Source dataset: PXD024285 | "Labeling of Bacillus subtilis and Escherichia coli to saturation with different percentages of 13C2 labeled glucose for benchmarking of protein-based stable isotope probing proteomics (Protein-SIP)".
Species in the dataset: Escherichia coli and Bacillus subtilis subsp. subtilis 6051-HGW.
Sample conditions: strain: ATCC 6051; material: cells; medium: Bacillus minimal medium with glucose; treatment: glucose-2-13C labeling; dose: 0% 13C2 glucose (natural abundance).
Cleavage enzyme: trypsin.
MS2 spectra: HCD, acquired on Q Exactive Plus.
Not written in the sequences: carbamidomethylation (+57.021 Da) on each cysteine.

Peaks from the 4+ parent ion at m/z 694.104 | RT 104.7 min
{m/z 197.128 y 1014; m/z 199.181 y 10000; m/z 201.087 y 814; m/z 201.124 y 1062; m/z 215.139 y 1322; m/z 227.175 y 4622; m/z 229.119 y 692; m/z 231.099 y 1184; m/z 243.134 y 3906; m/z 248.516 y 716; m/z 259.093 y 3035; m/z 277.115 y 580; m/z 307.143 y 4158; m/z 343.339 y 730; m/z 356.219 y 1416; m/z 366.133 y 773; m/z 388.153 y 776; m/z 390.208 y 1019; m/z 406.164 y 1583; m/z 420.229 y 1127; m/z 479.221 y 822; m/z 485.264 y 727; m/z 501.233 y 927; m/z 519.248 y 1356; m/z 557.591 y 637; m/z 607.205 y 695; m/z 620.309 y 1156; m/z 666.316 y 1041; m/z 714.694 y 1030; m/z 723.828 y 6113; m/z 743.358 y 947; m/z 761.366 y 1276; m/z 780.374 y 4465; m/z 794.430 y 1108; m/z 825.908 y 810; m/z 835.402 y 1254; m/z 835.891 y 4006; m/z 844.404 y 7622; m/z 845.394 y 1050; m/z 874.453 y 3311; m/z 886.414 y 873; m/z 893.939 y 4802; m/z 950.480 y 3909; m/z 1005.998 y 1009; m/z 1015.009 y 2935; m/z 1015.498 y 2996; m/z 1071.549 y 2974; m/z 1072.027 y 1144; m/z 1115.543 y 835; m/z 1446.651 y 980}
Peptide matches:
- LLEEFLELVQIDSETKHEAEICK 99%
Formula: C122H197N29O42S
Calculated monoisotopic mass: 2772.3892 Da
Explained intensity: 83%
Bond coverage: 16 of 22
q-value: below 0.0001
Order not shown by the fragments: S13-E14, T15-K16, H17-E18, A19-E20, C22-K23
Explained peaks: 307.143 y2; 420.229 y3; 620.309 y5; 886.414 y7; 1115.543 y9; 666.316 y11^2; 1446.651 y12; 723.828 y12^2; 780.374 y13^2; 844.404 y14^2; 893.939 y15^2; 950.480 y16^2; 1015.009 y17^2; 1071.549 y18^2; 714.694 y18^3; 227.175 b2; 356.219 b3; 485.264 b4; 874.453 b7; 835.402 y14-H2O^2; 835.891 y14-NH3^2; 1005.998 y17-H2O^2; 199.181 a2; 201.087 internal EA; 201.124 internal ID-CO; 215.139 internal LE-CO; 229.119 internal ID; 231.099 internal ET; 243.134 internal LE; 259.093 internal EE; 388.153 internal EEF-H2O; 406.164 internal EEF; 519.248 internal LEEF